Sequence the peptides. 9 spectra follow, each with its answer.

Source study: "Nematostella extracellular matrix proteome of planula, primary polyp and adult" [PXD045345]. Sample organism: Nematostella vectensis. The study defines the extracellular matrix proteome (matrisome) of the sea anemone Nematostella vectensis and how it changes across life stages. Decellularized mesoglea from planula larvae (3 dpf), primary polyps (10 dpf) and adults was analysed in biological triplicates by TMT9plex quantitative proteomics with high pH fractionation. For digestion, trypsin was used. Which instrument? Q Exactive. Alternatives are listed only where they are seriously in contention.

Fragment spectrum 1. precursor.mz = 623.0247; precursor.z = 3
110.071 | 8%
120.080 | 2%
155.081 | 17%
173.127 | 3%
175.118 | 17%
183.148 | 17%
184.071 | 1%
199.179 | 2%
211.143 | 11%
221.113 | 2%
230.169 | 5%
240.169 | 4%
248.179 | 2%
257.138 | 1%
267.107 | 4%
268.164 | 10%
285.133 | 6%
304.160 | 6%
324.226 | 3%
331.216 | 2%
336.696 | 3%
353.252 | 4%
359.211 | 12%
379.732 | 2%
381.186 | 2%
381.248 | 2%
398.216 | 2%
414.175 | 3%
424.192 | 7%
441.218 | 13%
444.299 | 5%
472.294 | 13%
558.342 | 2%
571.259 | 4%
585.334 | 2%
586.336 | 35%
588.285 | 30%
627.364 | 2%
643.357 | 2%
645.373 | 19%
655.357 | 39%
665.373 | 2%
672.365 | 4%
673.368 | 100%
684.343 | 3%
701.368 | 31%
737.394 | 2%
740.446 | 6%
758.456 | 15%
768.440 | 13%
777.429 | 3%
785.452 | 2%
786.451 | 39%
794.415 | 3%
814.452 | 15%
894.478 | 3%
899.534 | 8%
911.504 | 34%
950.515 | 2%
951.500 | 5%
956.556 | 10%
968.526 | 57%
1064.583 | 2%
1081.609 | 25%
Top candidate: [+229.1629]-EINSIIGPLLFHER (confidence 99%)
Calculated monoisotopic mass: 1866.0566 Da
Error: -2.3 ppm
Explained intensity: 93%
Bond coverage: 13 of 13
Protein match: EF-hand domain-containing protein (NEMVEDRAFT_v1g245074, A7SG90)
Measured neutral mass: 1866.052 Da
What each peak is: 175.118: y1 | 304.160: y2 | 441.218: y3 | 221.113: y3^2 | 588.285: y4 | 701.368: y5 | 814.452: y6 | 911.504: y7 | 968.526: y8 | 1081.609: y9 | 359.211: b1 | 472.294: b2 | 586.336: b3 | 673.368: b4 | 786.451: b5 | 899.534: b6 | 956.556: b7 | 424.192: y3-NH3 | 571.259: y4-NH3 | 684.343: y5-NH3 | 894.478: y7-NH3 | 950.515: y8-H2O | 951.500: y8-NH3 | 1064.583: y9-NH3 | 655.357: b4-H2O | 768.440: b5-H2O | 331.216: a1 | 444.299: a2 | 558.342: a3 | 645.373: a4 | 758.456: a5 | 155.081: int. GP | 183.148: int. PL-CO | 211.143: int. PL | 257.138: int. FH-CO | 267.107: int. HE | 268.164: int. IGP | 285.133: int. FH | 324.226: int. PLL | 381.248: int. IIGP | 398.216: int. LFH | 414.175: int. FHE | 737.394: int. PLLFHE | 110.071: immonium H | 120.080: immonium F | 230.169: tag ion

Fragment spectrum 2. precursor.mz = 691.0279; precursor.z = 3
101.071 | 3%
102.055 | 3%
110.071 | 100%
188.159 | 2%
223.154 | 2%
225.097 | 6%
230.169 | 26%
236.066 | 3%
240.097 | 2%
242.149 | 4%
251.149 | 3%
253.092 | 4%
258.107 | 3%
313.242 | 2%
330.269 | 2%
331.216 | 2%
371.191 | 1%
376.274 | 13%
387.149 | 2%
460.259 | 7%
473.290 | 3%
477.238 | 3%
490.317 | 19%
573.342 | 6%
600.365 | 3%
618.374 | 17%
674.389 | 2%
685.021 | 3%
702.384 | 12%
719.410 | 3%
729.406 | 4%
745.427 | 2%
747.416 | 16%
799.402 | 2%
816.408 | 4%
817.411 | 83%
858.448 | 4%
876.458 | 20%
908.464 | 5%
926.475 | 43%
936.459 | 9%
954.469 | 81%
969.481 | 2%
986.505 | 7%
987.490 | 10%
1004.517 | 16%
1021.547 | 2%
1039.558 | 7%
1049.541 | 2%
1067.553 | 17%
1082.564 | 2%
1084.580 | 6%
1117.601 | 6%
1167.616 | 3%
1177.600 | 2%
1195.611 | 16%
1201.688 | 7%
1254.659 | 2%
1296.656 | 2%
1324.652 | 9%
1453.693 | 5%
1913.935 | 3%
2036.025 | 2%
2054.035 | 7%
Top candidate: [+229.1629]-TELEDHLQEEQNK[+229.1629] (confidence 99%)
Calculated monoisotopic mass: 2070.0635 Da
Error: -0.8 ppm
Explained intensity: 92%
Bond coverage: 12 of 12
Protein match: Myosin motor domain-containing protein (NEMVEDRAFT_v1g60683, A7RUF8)
Measured neutral mass: 2070.062 Da
What each peak is: 376.274: y1 | 490.317: y2 | 618.374: y3 | 747.416: y4 | 876.458: y5 | 1004.517: y6 | 1117.601: y7 | 1254.659: y8 | 331.216: b1 | 460.259: b2 | 573.342: b3 | 702.384: b4 | 817.411: b5 | 954.469: b6 | 1067.553: b7 | 1195.611: b8 | 1324.652: b9 | 1453.693: b10 | 473.290: y2-NH3 | 600.365: y3-H2O | 729.406: y4-H2O | 858.448: y5-H2O | 986.505: y6-H2O | 987.490: y6-NH3 | 799.402: b5-H2O | 936.459: b6-H2O | 1049.541: b7-H2O | 1177.600: b8-H2O | 674.389: a4 | 926.475: a6 | 1039.558: a7 | 1167.616: a8 | 1296.656: a9 | 685.021: p-H2O^3 | 223.154: int. HL-CO | 225.097: int. DH-CO | 240.097: int. QE-H2O | 242.149: int. LQ | 251.149: int. HL | 253.092: int. DH | 258.107: int. QE | 371.191: int. LQE | 387.149: int. QEE | 101.071: immonium Q | 102.055: immonium E | 110.071: immonium H | 230.169: tag ion

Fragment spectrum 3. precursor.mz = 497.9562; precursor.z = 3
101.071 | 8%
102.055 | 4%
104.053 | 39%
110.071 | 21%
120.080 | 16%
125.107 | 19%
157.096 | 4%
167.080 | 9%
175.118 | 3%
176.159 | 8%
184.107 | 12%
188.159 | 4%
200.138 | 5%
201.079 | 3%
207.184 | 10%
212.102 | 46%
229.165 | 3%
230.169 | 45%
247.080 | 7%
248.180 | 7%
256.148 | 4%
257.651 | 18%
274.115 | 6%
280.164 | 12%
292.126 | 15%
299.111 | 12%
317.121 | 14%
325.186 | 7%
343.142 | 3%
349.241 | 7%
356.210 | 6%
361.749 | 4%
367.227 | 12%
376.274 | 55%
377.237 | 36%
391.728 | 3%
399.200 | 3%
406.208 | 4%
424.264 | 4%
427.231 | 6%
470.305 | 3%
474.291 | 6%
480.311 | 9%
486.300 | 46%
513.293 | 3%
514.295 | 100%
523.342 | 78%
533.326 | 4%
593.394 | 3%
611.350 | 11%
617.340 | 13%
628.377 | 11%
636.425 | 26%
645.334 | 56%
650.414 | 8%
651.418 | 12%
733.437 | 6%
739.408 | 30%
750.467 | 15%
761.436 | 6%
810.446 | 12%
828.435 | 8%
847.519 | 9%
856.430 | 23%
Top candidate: [+229.1629]-FHMPNIFK[+229.1629] (confidence 99%)
Calculated monoisotopic mass: 1490.8474 Da
Error: -0.4 ppm
Explained intensity: 70%
Bond coverage: 7 of 7
Protein match: Anoctamin (NEMVEDRAFT_v1g79192, A7REV0)
Measured neutral mass: 1490.847 Da
What each peak is: 376.274: y1 | 523.342: y2 | 636.425: y3 | 750.467: y4 | 847.519: y5 | 424.264: y5^2 | 377.237: b1 | 514.295: b2 | 257.651: b2^2 | 645.334: b3 | 856.430: b5 | 733.437: y4-NH3 | 367.227: y4-NH3^2 | 349.241: a1 | 486.300: a2 | 617.340: a3 | 828.435: a5 | 184.107: int. PN-CO | 212.102: int. PN | 325.186: int. PNI | 343.142: int. MPN | 104.053: immonium M | 110.071: immonium H | 120.080: immonium F | 230.169: tag ion

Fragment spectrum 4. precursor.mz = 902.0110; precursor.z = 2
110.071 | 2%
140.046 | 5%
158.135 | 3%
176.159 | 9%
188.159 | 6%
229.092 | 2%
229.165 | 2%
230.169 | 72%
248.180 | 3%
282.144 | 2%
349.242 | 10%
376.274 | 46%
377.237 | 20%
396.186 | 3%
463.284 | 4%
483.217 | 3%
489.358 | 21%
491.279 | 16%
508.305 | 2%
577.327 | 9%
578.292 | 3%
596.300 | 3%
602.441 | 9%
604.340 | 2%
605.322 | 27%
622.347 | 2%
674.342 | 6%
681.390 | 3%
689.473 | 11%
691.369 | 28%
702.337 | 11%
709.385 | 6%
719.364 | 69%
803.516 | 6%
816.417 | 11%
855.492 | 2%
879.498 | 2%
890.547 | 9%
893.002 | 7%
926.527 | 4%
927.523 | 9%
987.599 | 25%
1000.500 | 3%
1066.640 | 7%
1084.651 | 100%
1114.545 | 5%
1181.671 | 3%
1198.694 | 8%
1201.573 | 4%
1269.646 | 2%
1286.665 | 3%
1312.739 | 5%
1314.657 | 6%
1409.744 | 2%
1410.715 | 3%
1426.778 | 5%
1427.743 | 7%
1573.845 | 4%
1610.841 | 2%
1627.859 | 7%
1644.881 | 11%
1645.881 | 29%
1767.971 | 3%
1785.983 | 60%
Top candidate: [+229.1629]-FNNNPPSNSLLK[+229.1629] (confidence 99%)
Calculated monoisotopic mass: 1802.0092 Da
Error: -1.0 ppm
Explained intensity: 75%
Bond coverage: 11 of 11
Protein match: VWFA domain-containing protein (NEMVEDRAFT_v1g207953, A7S7E3)
Measured neutral mass: 1802.007 Da
What each peak is: 376.274: y1 | 489.358: y2 | 602.441: y3 | 689.473: y4 | 803.516: y5 | 890.547: y6 | 987.599: y7 | 1084.651: y8 | 1198.694: y9 | 1312.739: y10 | 1426.778: y11 | 377.237: b1 | 491.279: b2 | 605.322: b3 | 719.364: b4 | 816.417: b5 | 1000.500: b7 | 1114.545: b8 | 1201.573: b9 | 1314.657: b10 | 1427.743: b11 | 1066.640: y8-H2O | 1181.671: y9-NH3 | 702.337: b4-NH3 | 1410.715: b11-NH3 | 349.242: a1 | 463.284: a2 | 577.327: a3 | 691.369: a4 | 1286.665: a10 | 893.002: p-H2O^2 | 229.092: int. NN | 282.144: int. PPS | 396.186: int. NPPS | 483.217: int. PPSNS | 596.300: int. PPSNSL | 230.169: tag ion

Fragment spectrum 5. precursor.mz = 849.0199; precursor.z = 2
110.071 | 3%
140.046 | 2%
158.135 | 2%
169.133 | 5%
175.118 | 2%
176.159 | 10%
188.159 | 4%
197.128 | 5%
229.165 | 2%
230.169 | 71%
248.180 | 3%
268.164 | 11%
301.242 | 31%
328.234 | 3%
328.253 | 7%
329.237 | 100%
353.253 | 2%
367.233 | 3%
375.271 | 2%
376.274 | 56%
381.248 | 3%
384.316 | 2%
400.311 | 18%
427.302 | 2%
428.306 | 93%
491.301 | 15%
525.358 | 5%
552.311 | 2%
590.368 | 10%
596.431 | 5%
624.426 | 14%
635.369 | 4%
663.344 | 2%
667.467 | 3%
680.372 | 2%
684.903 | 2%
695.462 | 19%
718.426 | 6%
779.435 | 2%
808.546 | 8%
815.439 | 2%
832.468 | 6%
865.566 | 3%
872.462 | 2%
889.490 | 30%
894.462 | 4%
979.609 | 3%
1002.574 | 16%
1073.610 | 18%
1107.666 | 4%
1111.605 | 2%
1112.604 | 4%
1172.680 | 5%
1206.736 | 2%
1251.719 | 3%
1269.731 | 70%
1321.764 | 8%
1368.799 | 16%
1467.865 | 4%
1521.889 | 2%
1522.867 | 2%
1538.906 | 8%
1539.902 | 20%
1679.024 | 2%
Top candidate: [+229.1629]-VVPVAIGNQVDK[+229.1629] (confidence 99%)
Calculated monoisotopic mass: 1696.0289 Da
Error: -2.2 ppm
Explained intensity: 87%
Bond coverage: 11 of 11
Protein match: VWFA domain-containing protein (NEMVEDRAFT_v1g207953, A7S7E3)
Measured neutral mass: 1696.025 Da
What each peak is: 376.274: y1 | 491.301: y2 | 590.368: y3 | 718.426: y4 | 832.468: y5 | 889.490: y6 | 1002.574: y7 | 1073.610: y8 | 1172.680: y9 | 1269.731: y10 | 635.369: y10^2 | 1368.799: y11 | 684.903: y11^2 | 329.237: b1 | 428.306: b2 | 525.358: b3 | 624.426: b4 | 695.462: b5 | 808.546: b6 | 865.566: b7 | 979.609: b8 | 1107.666: b9 | 1206.736: b10 | 1321.764: b11 | 815.439: y5-NH3 | 872.462: y6-NH3 | 1251.719: y10-H2O | 301.242: a1 | 400.311: a2 | 596.431: a4 | 667.467: a5 | 169.133: int. VP-CO | 197.128: int. VP | 268.164: int. PVA | 367.233: int. VPVA | 381.248: int. PVAI | 552.311: int. PVAIGN | 230.169: tag ion

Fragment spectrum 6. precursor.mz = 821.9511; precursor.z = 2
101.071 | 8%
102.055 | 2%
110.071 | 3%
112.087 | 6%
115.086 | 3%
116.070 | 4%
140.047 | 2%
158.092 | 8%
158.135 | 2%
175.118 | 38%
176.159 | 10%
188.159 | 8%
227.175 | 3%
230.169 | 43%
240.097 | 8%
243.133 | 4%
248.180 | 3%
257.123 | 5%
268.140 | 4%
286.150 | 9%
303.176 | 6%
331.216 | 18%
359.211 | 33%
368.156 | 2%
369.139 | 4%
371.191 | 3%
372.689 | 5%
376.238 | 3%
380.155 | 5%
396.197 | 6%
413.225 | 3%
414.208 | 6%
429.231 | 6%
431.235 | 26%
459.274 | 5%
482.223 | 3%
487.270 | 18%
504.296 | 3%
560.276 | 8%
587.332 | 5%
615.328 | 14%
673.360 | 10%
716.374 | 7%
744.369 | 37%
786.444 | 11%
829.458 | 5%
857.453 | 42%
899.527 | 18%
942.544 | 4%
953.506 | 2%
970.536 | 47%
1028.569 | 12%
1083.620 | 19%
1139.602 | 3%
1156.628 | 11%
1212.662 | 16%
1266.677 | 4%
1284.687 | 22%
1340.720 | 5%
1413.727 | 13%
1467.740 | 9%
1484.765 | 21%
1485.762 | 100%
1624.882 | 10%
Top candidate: [+229.1629]-EQQELLLEQQR (confidence 99%)
Calculated monoisotopic mass: 1641.8889 Da
Error: -0.8 ppm
Explained intensity: 70%
Bond coverage: 10 of 10
Protein match: Uncharacterized protein (NEMVEDRAFT_v1g232720, A7S562)
Measured neutral mass: 1641.888 Da
What each peak is: 175.118: y1 | 303.176: y2 | 431.235: y3 | 560.276: y4 | 673.360: y5 | 786.444: y6 | 899.527: y7 | 1028.569: y8 | 1156.628: y9 | 1284.687: y10 | 359.211: b1 | 487.270: b2 | 615.328: b3 | 744.369: b4 | 857.453: b5 | 970.536: b6 | 1083.620: b7 | 1212.662: b8 | 1340.720: b9 | 158.092: y1-NH3 | 286.150: y2-NH3 | 413.225: y3-H2O | 414.208: y3-NH3 | 1139.602: y9-NH3 | 1266.677: y10-H2O | 953.506: b6-NH3 | 331.216: a1 | 459.274: a2 | 587.332: a3 | 716.374: a4 | 829.458: a5 | 942.544: a6 | 227.175: int. LL | 243.133: int. EL | 257.123: int. QQ | 371.191: int. QEL | 101.071: immonium Q | 102.055: immonium E | 112.087: immonium R-NH3 | 230.169: tag ion

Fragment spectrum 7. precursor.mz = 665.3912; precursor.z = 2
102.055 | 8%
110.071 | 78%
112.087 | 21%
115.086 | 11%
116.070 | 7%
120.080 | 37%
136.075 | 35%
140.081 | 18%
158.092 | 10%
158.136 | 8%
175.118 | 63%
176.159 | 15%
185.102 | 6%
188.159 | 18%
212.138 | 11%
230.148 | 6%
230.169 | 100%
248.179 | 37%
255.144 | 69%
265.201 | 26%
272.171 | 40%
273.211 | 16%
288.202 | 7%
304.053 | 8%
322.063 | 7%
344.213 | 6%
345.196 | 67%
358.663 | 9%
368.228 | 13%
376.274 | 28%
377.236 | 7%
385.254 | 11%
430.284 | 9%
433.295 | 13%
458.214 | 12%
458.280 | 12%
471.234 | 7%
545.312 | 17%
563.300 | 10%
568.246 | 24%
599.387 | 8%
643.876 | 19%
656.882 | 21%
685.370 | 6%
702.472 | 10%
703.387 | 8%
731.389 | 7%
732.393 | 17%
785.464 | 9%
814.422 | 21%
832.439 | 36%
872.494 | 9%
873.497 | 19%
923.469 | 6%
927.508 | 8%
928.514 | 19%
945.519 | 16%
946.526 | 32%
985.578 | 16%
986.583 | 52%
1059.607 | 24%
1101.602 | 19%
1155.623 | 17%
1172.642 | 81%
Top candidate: [+229.1629]-DLSWTILPR (confidence 99%)
Calculated monoisotopic mass: 1328.7655 Da
Error: +1.7 ppm
Explained intensity: 41%
Bond coverage: 8 of 8
Protein match: Metalloendopeptidase (NEMVEDRAFT_v1g97871, A7RYJ3)
Measured neutral mass: 1328.768 Da
What each peak is: 175.118: y1 | 272.171: y2 | 385.254: y3 | 599.387: y5 | 785.464: y6 | 872.494: y7 | 985.578: y8 | 345.196: b1 | 458.280: b2 | 545.312: b3 | 731.389: b4 | 832.439: b5 | 945.519: b6 | 158.092: y1-NH3 | 255.144: y2-NH3 | 368.228: y3-NH3 | 814.422: b5-H2O | 927.508: b6-H2O | 430.284: a2 | 112.087: immonium R-NH3 | 230.169: tag ion

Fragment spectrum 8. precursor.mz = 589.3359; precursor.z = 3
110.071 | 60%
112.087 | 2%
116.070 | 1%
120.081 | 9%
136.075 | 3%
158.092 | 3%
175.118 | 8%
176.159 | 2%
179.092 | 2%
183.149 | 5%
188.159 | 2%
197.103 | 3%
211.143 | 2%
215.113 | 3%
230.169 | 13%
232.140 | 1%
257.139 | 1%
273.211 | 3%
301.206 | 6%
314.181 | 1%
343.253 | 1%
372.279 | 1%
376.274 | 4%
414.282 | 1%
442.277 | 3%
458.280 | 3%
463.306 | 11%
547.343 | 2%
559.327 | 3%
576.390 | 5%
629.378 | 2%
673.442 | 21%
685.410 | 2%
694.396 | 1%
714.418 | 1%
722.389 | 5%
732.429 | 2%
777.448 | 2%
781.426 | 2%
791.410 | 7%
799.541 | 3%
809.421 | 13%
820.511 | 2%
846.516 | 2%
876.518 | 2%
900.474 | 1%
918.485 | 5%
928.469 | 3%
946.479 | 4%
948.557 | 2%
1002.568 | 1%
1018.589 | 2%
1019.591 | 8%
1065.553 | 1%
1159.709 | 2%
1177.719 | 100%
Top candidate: [+229.1629]-LDTYSHFPLSK[+229.1629] (confidence 99%)
Calculated monoisotopic mass: 1764.9816 Da
Error: +2.4 ppm
Explained intensity: 51%
Bond coverage: 10 of 10
Protein match: Fibrinogen C-terminal domain-containing protein (NEMVEDRAFT_v1g248548, A7T1U4)
Measured neutral mass: 1764.986 Da
What each peak is: 376.274: y1 | 463.306: y2 | 576.390: y3 | 673.442: y4 | 820.511: y5 | 343.253: b1 | 458.280: b2 | 559.327: b3 | 722.389: b4 | 809.421: b5 | 946.479: b6 | 791.410: b5-H2O | 928.469: b6-H2O | 694.396: a4 | 781.426: a5 | 918.485: a6 | 183.149: int. PL-CO | 211.143: int. PL | 110.071: immonium H | 120.081: immonium F | 136.075: immonium Y | 230.169: tag ion

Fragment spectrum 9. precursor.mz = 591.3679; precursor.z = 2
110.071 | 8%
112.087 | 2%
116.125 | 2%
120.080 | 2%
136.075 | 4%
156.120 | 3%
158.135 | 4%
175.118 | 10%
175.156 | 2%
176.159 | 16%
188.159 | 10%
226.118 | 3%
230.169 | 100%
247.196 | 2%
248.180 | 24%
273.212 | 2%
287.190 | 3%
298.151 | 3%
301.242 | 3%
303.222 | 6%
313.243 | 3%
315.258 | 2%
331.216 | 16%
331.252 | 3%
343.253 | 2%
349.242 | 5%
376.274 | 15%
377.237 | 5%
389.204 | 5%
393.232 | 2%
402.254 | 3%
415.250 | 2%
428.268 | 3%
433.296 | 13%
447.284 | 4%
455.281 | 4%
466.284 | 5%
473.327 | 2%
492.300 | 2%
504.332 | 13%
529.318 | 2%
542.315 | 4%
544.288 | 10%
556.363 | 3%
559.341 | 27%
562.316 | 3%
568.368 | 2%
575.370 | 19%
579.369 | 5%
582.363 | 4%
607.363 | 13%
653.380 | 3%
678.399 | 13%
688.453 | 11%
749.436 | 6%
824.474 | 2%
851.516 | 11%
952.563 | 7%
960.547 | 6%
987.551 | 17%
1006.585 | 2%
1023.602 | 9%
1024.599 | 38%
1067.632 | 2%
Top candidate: [+229.1629]-TYIAAGK[+229.1629] (confidence 99%)
Calculated monoisotopic mass: 1180.7222 Da
Error: -0.8 ppm
Explained intensity: 47%
Bond coverage: 6 of 6
Protein match: Large ribosomal subunit protein uL11 (NEMVEDRAFT_v1g186757, A7S7X1)
Measured neutral mass: 1180.721 Da
What each peak is: 376.274: y1 | 433.296: y2 | 504.332: y3 | 575.370: y4 | 688.453: y5 | 851.516: y6 | 331.216: b1 | 607.363: b3 | 678.399: b4 | 749.436: b5 | 303.222: a1 | 466.284: a2 | 579.369: a3 | 582.363: p-H2O^2 | 136.075: immonium Y | 230.169: tag ion